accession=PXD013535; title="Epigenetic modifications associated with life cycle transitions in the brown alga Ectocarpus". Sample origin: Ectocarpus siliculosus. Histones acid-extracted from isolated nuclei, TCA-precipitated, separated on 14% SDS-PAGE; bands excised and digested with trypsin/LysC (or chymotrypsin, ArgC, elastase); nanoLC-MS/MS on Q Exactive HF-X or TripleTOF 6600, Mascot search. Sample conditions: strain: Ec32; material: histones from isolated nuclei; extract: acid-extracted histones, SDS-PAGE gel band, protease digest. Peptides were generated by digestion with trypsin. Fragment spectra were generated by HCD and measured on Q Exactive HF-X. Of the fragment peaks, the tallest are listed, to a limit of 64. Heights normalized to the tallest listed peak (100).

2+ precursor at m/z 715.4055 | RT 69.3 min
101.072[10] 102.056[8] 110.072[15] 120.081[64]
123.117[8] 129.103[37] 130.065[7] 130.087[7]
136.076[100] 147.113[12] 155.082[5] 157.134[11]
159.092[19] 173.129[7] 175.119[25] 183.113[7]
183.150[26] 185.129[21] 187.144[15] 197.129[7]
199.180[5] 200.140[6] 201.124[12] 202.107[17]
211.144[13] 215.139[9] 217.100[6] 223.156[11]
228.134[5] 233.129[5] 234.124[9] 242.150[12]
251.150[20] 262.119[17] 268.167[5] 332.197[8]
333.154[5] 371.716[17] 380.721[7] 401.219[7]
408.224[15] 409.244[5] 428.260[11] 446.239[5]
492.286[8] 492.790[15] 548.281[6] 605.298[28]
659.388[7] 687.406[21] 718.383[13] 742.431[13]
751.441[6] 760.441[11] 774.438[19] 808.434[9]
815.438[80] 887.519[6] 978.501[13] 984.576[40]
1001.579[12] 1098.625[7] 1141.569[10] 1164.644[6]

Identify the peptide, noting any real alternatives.
LAFNPISPGLSSVK (near certain)

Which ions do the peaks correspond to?
120.08 immonium F; 129.10 y1-H2O; 130.09 y1-NH3; 147.11 y1; 157.13 a2; 185.13 b2; 268.17 internal PGL; 332.20 b3; 333.15 internal AFN; 446.24 b4; 492.79 y10^2; 687.41 y7; 774.44 y8; 887.52 y9; 984.58 y10; 1098.63 y11

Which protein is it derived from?
Peptidylprolyl isomerase (Esi_0005_0155, D8LNS0), residues 80 to 93.

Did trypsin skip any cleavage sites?
No site was missed.